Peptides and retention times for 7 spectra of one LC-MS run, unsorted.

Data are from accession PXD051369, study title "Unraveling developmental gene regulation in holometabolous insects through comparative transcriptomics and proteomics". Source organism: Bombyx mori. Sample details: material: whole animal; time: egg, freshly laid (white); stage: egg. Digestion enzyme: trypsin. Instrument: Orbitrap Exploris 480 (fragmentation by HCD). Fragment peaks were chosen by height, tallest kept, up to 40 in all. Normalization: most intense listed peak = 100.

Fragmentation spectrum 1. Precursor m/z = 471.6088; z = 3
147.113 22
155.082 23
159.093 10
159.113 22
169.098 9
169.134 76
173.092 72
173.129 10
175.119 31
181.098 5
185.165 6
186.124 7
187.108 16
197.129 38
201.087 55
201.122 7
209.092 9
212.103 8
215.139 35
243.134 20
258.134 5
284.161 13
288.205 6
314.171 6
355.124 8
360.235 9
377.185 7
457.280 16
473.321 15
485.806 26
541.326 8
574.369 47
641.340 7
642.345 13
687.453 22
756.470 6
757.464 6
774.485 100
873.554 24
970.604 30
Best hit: AEIEPVSLTIK(+57.02)R - 90%
Marked peaks:
* 159.11 = int. VS-CO
* 169.10 = int. VS-H2O
* 169.13 = int. PV-CO
* 173.09 = a2
* 173.13 = int. SL-CO
* 175.12 = y1
* 187.11 = int. VS
* 197.13 = int. PV
* 201.09 = b2
* 201.12 = int. SL
* 215.14 = int. LT
* 243.13 = int. EI
* 284.16 = int. PVS
* 314.17 = b3
* 360.24 = y2
* 473.32 = y3
* 485.81 = y8++
* 541.33 = y9-H2O++
* 574.37 = y4
* 687.45 = y5
* 756.47 = y6-H2O
* 757.46 = y6-NH3
* 774.49 = y6
* 873.55 = y7
* 970.60 = y8
RT (min): 70.5

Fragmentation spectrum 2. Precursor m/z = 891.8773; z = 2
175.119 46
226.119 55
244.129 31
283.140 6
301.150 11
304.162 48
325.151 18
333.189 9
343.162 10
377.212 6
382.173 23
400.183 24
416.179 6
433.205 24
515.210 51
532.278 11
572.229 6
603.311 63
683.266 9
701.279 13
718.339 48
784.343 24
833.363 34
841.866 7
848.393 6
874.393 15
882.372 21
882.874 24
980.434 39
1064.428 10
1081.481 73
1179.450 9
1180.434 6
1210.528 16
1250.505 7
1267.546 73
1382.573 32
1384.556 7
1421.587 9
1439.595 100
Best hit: (+43.01)-GDKGDGETFDDAVEER - 90%
Marked peaks:
* 175.12 = y1
* 244.13 = int. DK
* 301.15 = int. DKG
* 304.16 = y2
* 416.18 = y3-NH3
* 433.21 = y3
* 532.28 = y4
* 603.31 = y5
* 718.34 = y6
* 784.34 = y14++
* 833.36 = y7
* 841.87 = y15++
* 882.87 = prec-H2O++
* 980.43 = y8
* 1081.48 = y9
* 1180.43 = b11
* 1210.53 = y10
* 1267.55 = y11
* 1382.57 = y12
* 1421.59 = y13-H2O
* 1439.60 = y13
RT (min): 56.8

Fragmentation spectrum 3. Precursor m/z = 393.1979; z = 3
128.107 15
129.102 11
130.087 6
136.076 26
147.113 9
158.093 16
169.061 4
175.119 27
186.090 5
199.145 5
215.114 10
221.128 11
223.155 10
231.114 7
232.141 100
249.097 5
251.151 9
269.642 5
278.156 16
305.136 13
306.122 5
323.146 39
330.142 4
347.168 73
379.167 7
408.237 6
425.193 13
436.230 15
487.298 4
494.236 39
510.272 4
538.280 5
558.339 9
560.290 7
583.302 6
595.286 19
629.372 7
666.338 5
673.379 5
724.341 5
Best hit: GQHIFTFDGR - 99%
Marked peaks:
* 158.09 = a2
* 169.06 = b2-NH3
* 175.12 = y1
* 186.09 = b2
* 215.11 = y2-NH3
* 223.16 = int. HI-CO
* 232.14 = y2
* 251.15 = int. HI
* 305.14 = b3-H2O
* 306.12 = b3-NH3
* 323.15 = b3
* 330.14 = y3-NH3
* 347.17 = y3
* 408.24 = a4
* 436.23 = b4
* 494.24 = y4
* 583.30 = b5
* 595.29 = y5
* 666.34 = b6-H2O
* 724.34 = y6-H2O
RT (min): 62.5

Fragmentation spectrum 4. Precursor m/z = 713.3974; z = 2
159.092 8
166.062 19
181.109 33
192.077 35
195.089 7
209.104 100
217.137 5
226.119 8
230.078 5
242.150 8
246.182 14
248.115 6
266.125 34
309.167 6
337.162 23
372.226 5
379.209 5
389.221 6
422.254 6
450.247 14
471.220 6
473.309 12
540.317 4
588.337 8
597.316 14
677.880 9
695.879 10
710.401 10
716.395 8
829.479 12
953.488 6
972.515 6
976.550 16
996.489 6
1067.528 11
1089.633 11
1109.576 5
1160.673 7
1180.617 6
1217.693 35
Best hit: AHGALFLQDNLVK - 99%
Marked peaks:
* 181.11 = a2
* 195.09 = int. HG
* 209.10 = b2
* 230.08 = int. DN
* 242.15 = int. LQ
* 246.18 = y2
* 248.12 = b3-H2O
* 266.13 = b3
* 309.17 = a4
* 337.16 = b4
* 379.21 = int. HGAL
* 389.22 = int. FLQ
* 422.25 = a5
* 450.25 = b5
* 471.22 = int. LQDN
* 473.31 = y4
* 588.34 = y5
* 597.32 = b6
* 677.88 = y12++
* 710.40 = b7
* 716.40 = y6
* 829.48 = y7
* 953.49 = b9
* 976.55 = y8
* 1067.53 = b10
* 1089.63 = y9
* 1160.67 = y10
* 1180.62 = b11
* 1217.69 = y11
RT (min): 86.4

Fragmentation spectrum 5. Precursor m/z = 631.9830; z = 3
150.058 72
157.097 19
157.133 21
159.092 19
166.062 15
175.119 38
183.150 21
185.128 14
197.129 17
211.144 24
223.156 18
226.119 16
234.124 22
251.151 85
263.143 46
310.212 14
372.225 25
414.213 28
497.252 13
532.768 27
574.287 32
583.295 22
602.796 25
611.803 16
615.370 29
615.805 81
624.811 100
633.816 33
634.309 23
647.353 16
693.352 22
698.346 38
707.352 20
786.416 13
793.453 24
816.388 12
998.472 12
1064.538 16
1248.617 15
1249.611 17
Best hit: LHYIGHSQGATTFFALM - 99%
Marked peaks:
* 150.06 = y1
* 157.13 = int. AL-CO
* 185.13 = int. AL
* 223.16 = a2
* 251.15 = b2
* 263.14 = y2
* 414.21 = b3
* 497.25 = b9++
* 532.77 = b10++
* 574.29 = b11-H2O++
* 583.30 = b11++
* 624.81 = b12-H2O++
* 633.82 = b12++
* 698.35 = b13-H2O++
* 707.35 = b13++
* 1064.54 = b10
* 1248.62 = b12-H2O
* 1249.61 = b12-NH3
RT (min): 103.0

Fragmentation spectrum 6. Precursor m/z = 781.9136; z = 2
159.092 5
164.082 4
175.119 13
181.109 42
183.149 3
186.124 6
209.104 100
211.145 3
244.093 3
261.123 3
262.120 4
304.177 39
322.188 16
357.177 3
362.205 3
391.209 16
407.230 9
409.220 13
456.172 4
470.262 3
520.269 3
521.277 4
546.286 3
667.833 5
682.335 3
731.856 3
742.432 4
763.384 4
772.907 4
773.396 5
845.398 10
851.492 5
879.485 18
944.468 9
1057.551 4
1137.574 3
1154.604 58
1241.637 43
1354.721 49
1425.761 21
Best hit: HALSPIVYMNYVR - 99%
Marked peaks:
* 175.12 = y1
* 181.11 = a2
* 183.15 = int. PI-CO
* 209.10 = b2
* 211.15 = int. PI
* 304.18 = b3-H2O
* 322.19 = b3
* 391.21 = b4-H2O
* 409.22 = b4
* 682.34 = y5
* 772.91 = prec-H2O++
* 773.40 = prec-NH3++
* 845.40 = y6
* 944.47 = y7
* 1057.55 = y8
* 1137.57 = y9-NH3
* 1154.60 = y9
* 1241.64 = y10
* 1354.72 = y11
* 1425.76 = y12
RT (min): 89.8

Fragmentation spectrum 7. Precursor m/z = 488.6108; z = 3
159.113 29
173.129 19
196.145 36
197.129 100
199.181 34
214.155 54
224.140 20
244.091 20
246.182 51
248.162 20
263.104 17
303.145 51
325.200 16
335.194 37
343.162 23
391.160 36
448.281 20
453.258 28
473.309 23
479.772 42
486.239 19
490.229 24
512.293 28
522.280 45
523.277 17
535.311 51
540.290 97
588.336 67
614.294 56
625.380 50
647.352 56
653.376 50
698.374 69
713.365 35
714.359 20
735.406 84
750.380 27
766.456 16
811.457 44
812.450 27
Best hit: RPAQSILYSLSTK - 99%
Marked peaks:
* 248.16 = y2
* 325.20 = b3
* 335.19 = y3
* 448.28 = y4
* 453.26 = b4
* 512.29 = a5
* 522.28 = b5-H2O
* 535.31 = y5
* 540.29 = b5
* 625.38 = a6
* 653.38 = b6
* 698.37 = y6
* 766.46 = b7
* 811.46 = y7
RT (min): 71.2